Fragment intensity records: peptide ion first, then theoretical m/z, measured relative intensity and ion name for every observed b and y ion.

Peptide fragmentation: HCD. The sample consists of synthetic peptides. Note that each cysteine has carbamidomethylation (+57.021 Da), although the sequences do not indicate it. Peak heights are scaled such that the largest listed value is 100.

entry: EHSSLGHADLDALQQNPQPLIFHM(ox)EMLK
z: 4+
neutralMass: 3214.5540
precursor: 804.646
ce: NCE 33
Mz: [147.1128, 260.1969, 267.1088, 312.1386, 354.1408, 374.6723, 467.7043, 476.2250, 492.2356, 532.7670, 581.7598, 605.2870, 611.2784, 617.2784, 637.8354, 667.3154, 673.8204, 737.8497, 748.3373, 750.3911, 799.7362, 801.8790, 804.3743, 807.4125, 934.4013, 951.4427, 1064.5267, 1162.5123, 1233.5494, 1274.6636, 1346.6335, 1348.6479, 1474.6921, 1499.7749]
intensity: [19, 7, 40, 5, 18, 8, 14, 5, 4, 5, 46, 3, 5, 97, 29, 8, 19, 28, 6, 15, 12, 8, 100, 8, 10, 26, 18, 16, 27, 89, 28, 6, 5, 15]
annotation: ["y1", "y2", "b2", "b9^3", "b3", "b7^2", "b9^2", "y7^2", "b14^3", "y8^2", "b11^2", "b17^3", "b6", "b12^2", "y10^2", "y5", "b13^2", "b14^2", "b7", "y12^2", "y20^3", "b15^2", "y6", "y13^2", "b9", "y7", "y8", "b11", "b12", "y10", "b13", "b24^2", "b14", "y12"]

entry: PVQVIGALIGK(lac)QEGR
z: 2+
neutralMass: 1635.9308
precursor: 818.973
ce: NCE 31
Mz: [175.1190, 197.1284, 232.1404, 325.1870, 361.1830, 424.2554, 489.2416, 537.3395, 594.3610, 665.3981, 689.3577, 703.4061, 746.3792, 778.4822, 859.4632, 891.5662, 948.5877, 972.5472, 1043.5844, 1100.6058, 1213.6899, 1312.7583, 1440.8169, 1539.8854]
intensity: [19, 29, 12, 100, 3, 45, 4, 4, 4, 8, 13, 3, 30, 4, 20, 1, 1, 33, 15, 64, 57, 19, 4, 4]
annotation: ["y1", "b2", "y2", "b3", "y3", "b4", "y4", "b5", "b6", "b7", "y5", "b13^2", "y6", "b8", "y7", "b9", "b10", "y8", "y9", "y10", "y11", "y12", "y13", "y14"]

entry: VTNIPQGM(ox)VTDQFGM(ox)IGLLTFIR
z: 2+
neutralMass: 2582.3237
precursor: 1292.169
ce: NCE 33
Mz: [175.1190, 201.1234, 288.2030, 315.1663, 428.2504, 435.2714, 536.3191, 649.4032, 819.5087, 932.5928, 1078.5476, 1136.6497, 1283.7180, 1411.7766, 1526.8036, 1627.8512]
intensity: [68, 20, 18, 100, 39, 36, 51, 40, 81, 30, 42, 39, 22, 32, 19, 22]
annotation: ["y1", "b2", "y2", "b3", "b4", "y3", "y4", "y5", "y7", "y8", "y19^2", "y10", "y11", "y12", "y13", "y14"]

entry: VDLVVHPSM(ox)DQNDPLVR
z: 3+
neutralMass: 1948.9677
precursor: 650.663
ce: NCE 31
Mz: [175.1190, 215.1026, 242.6657, 274.1874, 328.1867, 332.1949, 387.2714, 427.2551, 484.3242, 555.2684, 599.3511, 619.2977, 644.3035, 712.8330, 713.3940, 762.3672, 782.3590, 811.9014, 841.4526, 868.4434, 888.4352, 925.9569, 956.4796, 1109.5295, 1287.5997, 1424.6587, 1466.6581]
intensity: [100, 53, 4, 7, 41, 8, 4, 11, 78, 1, 14, 10, 51, 11, 11, 11, 4, 14, 2, 4, 2, 11, 4, 4, 25, 2, 3]
annotation: ["y1", "b2", "y4^2", "y2", "b3", "b6^2", "y3", "b4", "y4", "b10^2", "y5", "b11^2", "y11^2", "y12^2", "y6", "y13^2", "b14^2", "y14^2", "y7", "y15^2", "b16^2", "y16^2", "y8", "b10", "y11", "y12", "b13"]

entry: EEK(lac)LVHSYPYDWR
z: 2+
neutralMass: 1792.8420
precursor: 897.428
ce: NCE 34
Mz: [175.1190, 259.0925, 361.1983, 459.2086, 476.2252, 562.2514, 572.2926, 671.3610, 736.3413, 768.3857, 808.4199, 895.4520, 899.4046, 986.4366, 1058.5153, 1123.4956, 1222.5640, 1335.6481, 1433.6583]
intensity: [17, 2, 100, 35, 2, 5, 10, 2, 20, 2, 5, 5, 16, 35, 2, 48, 19, 10, 7]
annotation: ["y1", "b2", "y2", "b3", "y3", "y8^2", "b4", "b5", "y5", "y11^2", "b6", "b7", "y6", "y7", "b8", "y8", "y9", "y10", "b11"]

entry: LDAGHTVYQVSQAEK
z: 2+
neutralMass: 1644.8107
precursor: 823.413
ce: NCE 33
Mz: [147.1128, 229.1183, 276.1554, 347.1925, 494.2358, 562.2831, 595.2834, 645.3279, 661.3515, 694.3519, 789.4101, 857.4152, 952.4734, 985.4738, 1051.5419, 1084.5422, 1152.5895, 1171.5742, 1289.6484]
intensity: [51, 40, 18, 39, 39, 85, 29, 30, 30, 26, 33, 33, 100, 52, 63, 35, 99, 24, 15]
annotation: ["y1", "b2", "y2", "y3", "b5", "y5", "b6", "y11^2", "y6", "b7", "y7", "b8", "y8", "b9", "y9", "b10", "y10", "b11", "y11"]

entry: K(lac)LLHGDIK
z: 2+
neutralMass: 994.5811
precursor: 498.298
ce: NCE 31
Mz: [147.1128, 260.1969, 285.1557, 314.2074, 341.6978, 368.7030, 375.2238, 427.2915, 432.2453, 564.3504, 569.3042, 621.3719, 682.3882, 736.3988, 795.4723, 849.4828]
intensity: [78, 100, 3, 20, 2, 6, 8, 13, 22, 9, 21, 4, 45, 78, 15, 10]
annotation: ["y1", "y2", "y5^2", "b2", "y6^2", "b6^2", "y3", "b3", "y4", "b4", "y5", "b5", "y6", "b6", "y7", "b7"]

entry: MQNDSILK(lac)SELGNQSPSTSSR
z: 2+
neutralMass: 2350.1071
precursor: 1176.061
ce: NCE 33
Mz: [175.1190, 260.1064, 262.1510, 349.1830, 374.1493, 450.2307, 489.1762, 537.2627, 576.2083, 634.3155, 689.2923, 721.3475, 802.3763, 849.4061, 963.4490, 1020.4705, 1110.5405, 1133.5546, 1262.5972, 1349.6292, 1549.7452, 1662.8293, 1775.9133, 1862.9454]
intensity: [15, 30, 9, 13, 7, 7, 11, 4, 10, 74, 9, 43, 4, 19, 18, 67, 19, 62, 27, 100, 52, 45, 7, 5]
annotation: ["y1", "b2", "y2", "y3", "b3", "y4", "b4", "y5", "b5", "y6", "b6", "y7", "b7", "y8", "y9", "y10", "y20^2", "y11", "y12", "y13", "y14", "y15", "y16", "y17"]

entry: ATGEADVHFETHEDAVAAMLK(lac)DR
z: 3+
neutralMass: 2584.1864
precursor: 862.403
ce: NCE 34
Mz: [173.0921, 175.1190, 230.1135, 359.1561, 430.1932, 490.2620, 545.2202, 603.3461, 644.2886, 648.2862, 712.8075, 714.3510, 734.3865, 764.8748, 770.3210, 781.3475, 805.4236, 805.8395, 855.3737, 876.4608, 890.8923, 902.9304, 926.4108, 928.4159, 971.4598, 975.5292, 1020.9940, 1046.5663, 1057.4585, 1078.5074, 1114.0260, 1158.5062, 1161.5933, 1178.5474, 1207.0581, 1290.6359, 1427.6947, 1528.7424, 1657.7850, 1804.8534]
intensity: [19, 38, 5, 12, 4, 13, 6, 17, 3, 5, 5, 5, 27, 4, 39, 11, 52, 27, 8, 100, 4, 8, 6, 7, 23, 39, 10, 35, 8, 7, 10, 8, 42, 5, 16, 29, 13, 9, 9, 4]
annotation: ["b2", "y1", "b3", "b4", "b5", "y3", "b6", "y4", "b7", "b12^2", "b13^2", "y12^2", "y5", "y13^2", "b14^2", "b8", "y6", "b15^2", "b16^2", "y7", "b17^2", "y15^2", "b18^2", "b9", "y16^2", "y8", "y17^2", "y9", "b10", "y18^2", "y19^2", "b11", "y10", "y20^2", "y21^2", "y11", "y12", "y13", "y14", "y15"]

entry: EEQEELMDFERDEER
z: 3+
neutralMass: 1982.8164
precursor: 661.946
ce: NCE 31
Mz: [175.1190, 217.1057, 259.0925, 304.1616, 352.6697, 387.1510, 417.1910, 433.2041, 490.7253, 548.2311, 548.2387, 613.7590, 670.3010, 704.3322, 734.8223, 758.3203, 799.3436, 863.3729, 927.8942]
intensity: [84, 7, 47, 37, 9, 15, 10, 46, 34, 56, 56, 100, 76, 7, 94, 4, 79, 35, 7]
annotation: ["y1", "y3^2", "b2", "y2", "y5^2", "b3", "y6^2", "y3", "y7^2", "y4", "y8^2", "y9^2", "y10^2", "y5", "y11^2", "b6", "y12^2", "y13^2", "y14^2"]

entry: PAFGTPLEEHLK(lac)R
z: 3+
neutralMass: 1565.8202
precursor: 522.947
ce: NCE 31
Mz: [169.0972, 175.1190, 244.6632, 313.1927, 316.1656, 373.1870, 375.2350, 377.7140, 442.2352, 474.2347, 488.3191, 498.7773, 540.2615, 547.3036, 571.2875, 596.8035, 597.8275, 625.3780, 626.3383, 684.3715, 699.8724, 735.3910, 754.4206, 813.4141, 883.4632, 942.4567, 996.5472, 1079.5156, 1093.6000, 1194.6477, 1251.6692]
intensity: [75, 24, 1, 11, 6, 3, 10, 6, 6, 8, 18, 7, 2, 100, 2, 1, 15, 21, 25, 2, 25, 13, 18, 8, 25, 1, 12, 1, 35, 1, 5]
annotation: ["b2", "y1", "y3^2", "y4^2", "b3", "b4", "y2", "y5^2", "y6^2", "b5", "y3", "y7^2", "b10^2", "y8^2", "b6", "b11^2", "y9^2", "y4", "y10^2", "b7", "y11^2", "y12^2", "y5", "b8", "y6", "b9", "y7", "b10", "y8", "y9", "y10"]